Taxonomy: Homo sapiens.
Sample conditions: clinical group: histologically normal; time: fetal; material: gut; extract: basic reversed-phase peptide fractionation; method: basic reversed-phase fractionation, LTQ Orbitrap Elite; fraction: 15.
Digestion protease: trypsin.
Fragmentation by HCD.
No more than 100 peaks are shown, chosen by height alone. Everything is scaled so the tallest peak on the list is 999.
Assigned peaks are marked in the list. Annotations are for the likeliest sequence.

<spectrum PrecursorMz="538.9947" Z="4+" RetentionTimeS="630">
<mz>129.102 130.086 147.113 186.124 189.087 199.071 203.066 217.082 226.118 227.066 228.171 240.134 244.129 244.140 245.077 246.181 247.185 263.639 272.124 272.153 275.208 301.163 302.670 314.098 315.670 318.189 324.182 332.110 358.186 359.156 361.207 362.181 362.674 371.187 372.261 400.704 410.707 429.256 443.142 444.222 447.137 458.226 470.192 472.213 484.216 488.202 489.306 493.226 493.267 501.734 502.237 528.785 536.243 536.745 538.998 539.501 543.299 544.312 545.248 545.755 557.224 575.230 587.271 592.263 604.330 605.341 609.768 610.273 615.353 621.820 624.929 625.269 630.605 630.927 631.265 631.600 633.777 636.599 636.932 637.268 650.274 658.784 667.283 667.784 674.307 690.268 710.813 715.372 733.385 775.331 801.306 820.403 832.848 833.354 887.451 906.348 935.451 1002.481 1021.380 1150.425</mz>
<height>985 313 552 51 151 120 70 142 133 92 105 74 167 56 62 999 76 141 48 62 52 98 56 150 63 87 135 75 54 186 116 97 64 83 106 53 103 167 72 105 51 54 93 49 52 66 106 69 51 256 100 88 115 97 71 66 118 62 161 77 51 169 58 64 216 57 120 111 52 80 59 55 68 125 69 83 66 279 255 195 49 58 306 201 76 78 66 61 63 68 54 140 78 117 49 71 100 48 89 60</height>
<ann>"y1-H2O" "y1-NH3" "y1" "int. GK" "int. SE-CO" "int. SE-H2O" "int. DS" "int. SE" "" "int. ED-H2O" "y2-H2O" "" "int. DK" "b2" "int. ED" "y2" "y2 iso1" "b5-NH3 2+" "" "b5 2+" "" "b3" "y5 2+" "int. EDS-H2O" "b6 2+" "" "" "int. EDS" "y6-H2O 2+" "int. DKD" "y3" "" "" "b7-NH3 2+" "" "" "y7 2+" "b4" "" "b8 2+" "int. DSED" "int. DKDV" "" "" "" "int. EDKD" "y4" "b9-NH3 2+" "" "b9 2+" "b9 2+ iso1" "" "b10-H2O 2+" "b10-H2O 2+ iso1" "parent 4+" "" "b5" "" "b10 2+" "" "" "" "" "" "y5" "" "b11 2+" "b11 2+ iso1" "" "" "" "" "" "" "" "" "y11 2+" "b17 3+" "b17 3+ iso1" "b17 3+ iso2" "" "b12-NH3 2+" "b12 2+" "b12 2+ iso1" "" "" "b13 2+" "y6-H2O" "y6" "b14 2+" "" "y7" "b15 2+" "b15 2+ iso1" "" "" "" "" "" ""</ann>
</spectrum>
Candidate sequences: {"RSGKNSQEDSEDSEDKDVK": 0.99}
Modifications: none
Calculated monoisotopic mass: 2151.9516 Da
Matched intensity: 74%
Taxon: Homo sapiens
Precursor neutral mass: 2151.950 Da
Order not fixed by the main ion series: R1-S2, Q7-E8